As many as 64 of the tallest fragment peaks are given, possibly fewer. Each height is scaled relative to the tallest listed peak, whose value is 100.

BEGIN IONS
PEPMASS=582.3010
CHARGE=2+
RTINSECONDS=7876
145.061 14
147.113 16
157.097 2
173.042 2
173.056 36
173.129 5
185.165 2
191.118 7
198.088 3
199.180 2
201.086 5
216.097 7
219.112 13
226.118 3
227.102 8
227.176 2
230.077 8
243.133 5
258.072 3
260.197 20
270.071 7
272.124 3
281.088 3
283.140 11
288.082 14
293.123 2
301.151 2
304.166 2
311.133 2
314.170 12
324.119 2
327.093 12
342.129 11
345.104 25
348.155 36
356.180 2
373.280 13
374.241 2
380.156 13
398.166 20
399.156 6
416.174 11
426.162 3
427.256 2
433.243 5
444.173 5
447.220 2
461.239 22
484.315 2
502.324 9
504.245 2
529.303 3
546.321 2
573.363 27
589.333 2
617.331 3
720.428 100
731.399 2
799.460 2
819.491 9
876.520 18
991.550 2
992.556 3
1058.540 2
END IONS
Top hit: DGDGVFAELLK 99%
PTMs: none
Monoisotopic mass: 1162.5870 Da
Mass error: +0.4 ppm
Explained intensity: 75%
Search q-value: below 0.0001
Order not shown by the fragments: D1-G2
Assigned peaks:
ion	m/z
y1	147.113
y2	260.197
y3	373.280
y4	502.324
y5	573.363
y6	720.428
y7	819.491
y8	876.520
y9	991.550
b2	173.056
b3	288.082
b4	345.104
b5	444.173
y4-H2O	484.315
b3-H2O	270.071
b4-H2O	327.093
b5-H2O	426.162
a2	145.061
internal-GV	157.097
internal-FA-CO	191.118
internal-LL-CO	199.180
internal-AE	201.086
internal-FA	219.112
internal-LL	227.176
internal-GDG	230.077
internal-EL	243.133
internal-DGV	272.124
internal-GVF	304.166
internal-AEL	314.170
internal-FAE	348.155
internal-AELL	427.256
internal-FAEL	461.239

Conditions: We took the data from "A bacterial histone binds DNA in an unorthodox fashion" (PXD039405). Recorded for this sample: organism: Bdellovibrio bacteriovorus; material: cells; extract: whole cell extract; method: Q Exactive, HCD, 120 min gradient. Digestion of the proteins employed trypsin. How were the ions fragmented? By HCD.